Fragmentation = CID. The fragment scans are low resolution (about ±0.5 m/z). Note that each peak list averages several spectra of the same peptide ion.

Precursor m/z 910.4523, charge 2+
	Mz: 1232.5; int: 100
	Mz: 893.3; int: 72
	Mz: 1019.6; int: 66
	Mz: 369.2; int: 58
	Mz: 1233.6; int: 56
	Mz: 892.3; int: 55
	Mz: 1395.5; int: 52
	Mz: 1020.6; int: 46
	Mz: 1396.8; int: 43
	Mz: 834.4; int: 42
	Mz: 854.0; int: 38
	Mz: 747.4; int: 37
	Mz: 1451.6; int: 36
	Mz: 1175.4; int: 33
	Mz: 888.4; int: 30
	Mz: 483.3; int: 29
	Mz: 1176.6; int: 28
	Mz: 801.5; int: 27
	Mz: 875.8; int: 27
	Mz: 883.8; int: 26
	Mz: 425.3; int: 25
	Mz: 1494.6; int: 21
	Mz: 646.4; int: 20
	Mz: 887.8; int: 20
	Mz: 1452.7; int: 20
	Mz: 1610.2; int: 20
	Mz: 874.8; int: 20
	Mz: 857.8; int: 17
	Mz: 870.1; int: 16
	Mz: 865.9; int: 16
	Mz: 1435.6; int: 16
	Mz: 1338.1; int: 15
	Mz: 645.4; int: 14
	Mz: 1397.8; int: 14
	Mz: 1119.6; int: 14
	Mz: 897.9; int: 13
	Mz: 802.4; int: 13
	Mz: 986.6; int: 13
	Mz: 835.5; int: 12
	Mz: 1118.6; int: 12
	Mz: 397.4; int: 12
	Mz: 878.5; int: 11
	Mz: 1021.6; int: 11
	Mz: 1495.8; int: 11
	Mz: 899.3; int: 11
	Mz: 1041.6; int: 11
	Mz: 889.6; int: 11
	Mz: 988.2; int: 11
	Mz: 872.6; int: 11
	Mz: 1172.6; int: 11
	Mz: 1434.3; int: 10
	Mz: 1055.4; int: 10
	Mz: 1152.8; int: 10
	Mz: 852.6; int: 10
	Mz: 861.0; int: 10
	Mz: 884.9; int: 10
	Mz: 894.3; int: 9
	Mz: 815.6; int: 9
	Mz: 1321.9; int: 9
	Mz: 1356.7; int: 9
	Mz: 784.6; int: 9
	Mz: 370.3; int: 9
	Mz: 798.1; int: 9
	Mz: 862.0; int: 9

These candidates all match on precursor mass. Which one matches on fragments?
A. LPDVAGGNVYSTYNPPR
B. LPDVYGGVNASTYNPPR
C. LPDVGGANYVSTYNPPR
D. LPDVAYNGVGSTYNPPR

B; LPDVYGGVNASTYNPPR. How many b and y ions match? 13 for A, 19 for B, 14 for C and 13 for D.

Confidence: near certain, 99%
Annotation:
1232.5 y12
1019.6 y9
369.2 y3
1233.6 y12 M+1
1395.5 y13
1020.6 y9 M+1
834.4 y7
854.0 y16 2+
747.4 y6
1451.6 b14
1175.4 y11
888.4 y8-NH3
483.3 y4
1176.6 y11 M+1
801.5 b8
425.3 b4
1494.6 y14
646.4 y5
1452.7 b14 M+1
645.4 b6
802.4 b8 M+1
986.6 b10
835.5 y7 M+1
1118.6 y10
889.6 y8-NH3 M+1
1055.4 b11-H2O
370.3 y3 M+1